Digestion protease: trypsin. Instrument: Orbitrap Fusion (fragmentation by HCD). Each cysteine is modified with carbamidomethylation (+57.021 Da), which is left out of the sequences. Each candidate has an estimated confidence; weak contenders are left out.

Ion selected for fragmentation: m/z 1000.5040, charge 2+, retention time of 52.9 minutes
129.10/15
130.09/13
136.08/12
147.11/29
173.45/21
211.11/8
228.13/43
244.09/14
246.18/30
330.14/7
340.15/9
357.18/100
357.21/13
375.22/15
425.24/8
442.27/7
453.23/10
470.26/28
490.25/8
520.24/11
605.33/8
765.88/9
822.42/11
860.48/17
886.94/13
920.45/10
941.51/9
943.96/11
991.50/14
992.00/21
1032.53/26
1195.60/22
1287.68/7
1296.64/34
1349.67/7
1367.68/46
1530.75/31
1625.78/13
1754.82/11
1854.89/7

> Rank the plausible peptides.
LNELYATYGDRLTDEVK
Posterior probability: 0.99

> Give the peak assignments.
147.11 y1; 246.18 y2; 375.22 y3; 490.25 y4; 860.48 y7; 1032.53 y9; 1195.60 y10; 1367.68 y12; 1530.75 y13; 765.88 y13++; 822.42 y14++; 886.94 y15++; 943.96 y16++; 228.13 b2; 357.18 b3; 470.26 b4; 1625.78 b14; 1754.82 b15; 129.10 y1-H2O; 130.09 y1-NH3; 357.21 y3-H2O; 1349.67 y12-H2O; 211.11 b2-NH3; 340.15 b3-NH3; 453.23 b4-NH3; 442.27 a4; 991.50 precursor-H2O++; 992.00 precursor-NH3++; 244.09 int(NE); 520.24 int(NELY); 136.08 immonium Y

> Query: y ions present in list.
y1, y2, y3, y4, y7, y9, y10, y12, y13, y14, y15 and y16.

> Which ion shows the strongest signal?
m/z 357.18, ion b3, the first 3 residues (LNE), charge 1+.

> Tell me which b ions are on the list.
b2, b3, b4, b14 and b15.